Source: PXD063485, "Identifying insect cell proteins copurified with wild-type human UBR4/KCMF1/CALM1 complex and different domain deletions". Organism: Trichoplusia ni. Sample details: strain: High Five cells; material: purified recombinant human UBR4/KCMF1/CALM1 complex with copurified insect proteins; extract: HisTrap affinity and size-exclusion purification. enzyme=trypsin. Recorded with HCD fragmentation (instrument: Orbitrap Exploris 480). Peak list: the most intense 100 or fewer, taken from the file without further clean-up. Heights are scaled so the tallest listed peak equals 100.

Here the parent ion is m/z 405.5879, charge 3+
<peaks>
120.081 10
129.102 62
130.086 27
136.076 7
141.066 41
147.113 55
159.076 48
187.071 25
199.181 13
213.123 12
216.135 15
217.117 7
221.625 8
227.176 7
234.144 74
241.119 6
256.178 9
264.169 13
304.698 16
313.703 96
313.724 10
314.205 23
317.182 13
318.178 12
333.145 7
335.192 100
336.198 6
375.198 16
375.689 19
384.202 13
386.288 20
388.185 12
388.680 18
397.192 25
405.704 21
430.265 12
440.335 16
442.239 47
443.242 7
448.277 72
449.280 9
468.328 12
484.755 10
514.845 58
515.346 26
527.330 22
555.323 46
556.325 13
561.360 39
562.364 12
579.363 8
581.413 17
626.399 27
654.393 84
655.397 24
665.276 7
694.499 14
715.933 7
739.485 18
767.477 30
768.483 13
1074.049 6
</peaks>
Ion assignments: 147.113 (y(1) +K) | 234.144 (y(2) +S) | 335.192 (y(3) +T) | 448.277 (y(4) +I) | 561.360 (y(5) +I) | 514.845 (y(9)(2+)) | 579.363 (y(10)(2+) +E) | 187.071 (b(2) +GE) | 442.239 (b(4) +VR) | 221.625 (b(4)(2+)) | 555.323 (b(5) +L) | 654.393 (b(6) +V) | 767.477 (b(7) +I) | 129.102 (y(1)-H2O) | 130.086 (y(1)-NH3) | 216.135 (y(2)-H2O) | 217.117 (y(2)-NH3) | 317.182 (y(3)-H2O) | 430.265 (y(4)-H2O) | 159.076 (a(2)) | 527.330 (a(5)) | 626.399 (a(6)) | 739.485 (a(7)) | 199.181 (int II-CO) | 227.176 (int II) | 256.178 (int VR) | 468.328 (int VRLV) | 336.198 (y(3) M+1) | 443.242 (b(4) M+1) | 449.280 (y(4) M+1) | 515.346 (y(9)(2+) M+1) | 556.325 (b(5) M+1) | 562.364 (y(5) M+1) | 655.397 (b(6) M+1) | 768.483 (b(7) M+1)
Possible identities:
1. GEVRLVIITSK [secure, 99%]
Mods: none
Formula: C54H99N15O16
Calculated monoisotopic mass: 1213.7394 Da
Share of listed intensity explained: 69%
Cleavages seen: 9 of 10
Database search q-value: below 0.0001
Species: Trichoplusia ni
Order not fixed by the main ion series: V3-R4